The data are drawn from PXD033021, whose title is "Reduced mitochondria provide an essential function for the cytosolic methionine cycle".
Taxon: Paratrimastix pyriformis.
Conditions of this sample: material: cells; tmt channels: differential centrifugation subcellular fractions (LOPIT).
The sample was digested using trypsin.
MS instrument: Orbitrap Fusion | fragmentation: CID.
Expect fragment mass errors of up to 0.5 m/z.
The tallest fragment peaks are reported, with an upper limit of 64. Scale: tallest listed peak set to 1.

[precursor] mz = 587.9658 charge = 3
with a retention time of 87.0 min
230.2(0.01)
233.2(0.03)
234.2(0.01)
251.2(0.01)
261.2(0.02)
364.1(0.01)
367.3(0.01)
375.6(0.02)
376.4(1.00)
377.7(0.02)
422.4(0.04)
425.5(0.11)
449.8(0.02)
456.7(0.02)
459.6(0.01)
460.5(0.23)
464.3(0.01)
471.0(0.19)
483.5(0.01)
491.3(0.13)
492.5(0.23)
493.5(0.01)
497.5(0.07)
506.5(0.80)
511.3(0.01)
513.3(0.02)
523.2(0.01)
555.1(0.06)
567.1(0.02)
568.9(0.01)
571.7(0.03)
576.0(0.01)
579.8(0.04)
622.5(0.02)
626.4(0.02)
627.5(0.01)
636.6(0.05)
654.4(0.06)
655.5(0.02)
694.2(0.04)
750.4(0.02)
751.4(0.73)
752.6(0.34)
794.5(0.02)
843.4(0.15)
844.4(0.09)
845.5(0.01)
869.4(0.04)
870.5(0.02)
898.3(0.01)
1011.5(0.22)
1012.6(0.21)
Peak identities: 491.3 [y(2) +DK[TMT6plex]], 654.4 [y(3) +Y], 751.4 [y(4) +P], 460.5 [y(6)²⁺ +PA], 626.4 [b(5)], 843.4 [b(7) +GC[Carbamidomethyl]], 422.4 [b(7)²⁺], 471.0 [b(8)²⁺ +P], 1011.5 [b(9) +A], 506.5 [b(9)²⁺], 555.1 [b(10)²⁺ +P], 636.6 [b(11)²⁺ +Y], 233.2 [b(2)-H2O], 376.4 [y(1) or y(4)²⁺], 655.5 [y(3) M+1], 752.6 [y(4) M+1], 844.4 [b(7) M+1]
Peptide candidates: {"LHIFDGC[Carbamidomethyl]PAPYDK[TMT6plex]": "near certain"}
Precursor mass error: -0.2 ppm | Bonds covered: 6 of 12 | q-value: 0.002 | Protein match: 60S ribosomal protein L13a (PAPYR_5686, A0ABQ8UI61) | Observed mass: 1760.876 Da | Order not shown by the fragments: L1-D5, G6-C7, D12-K13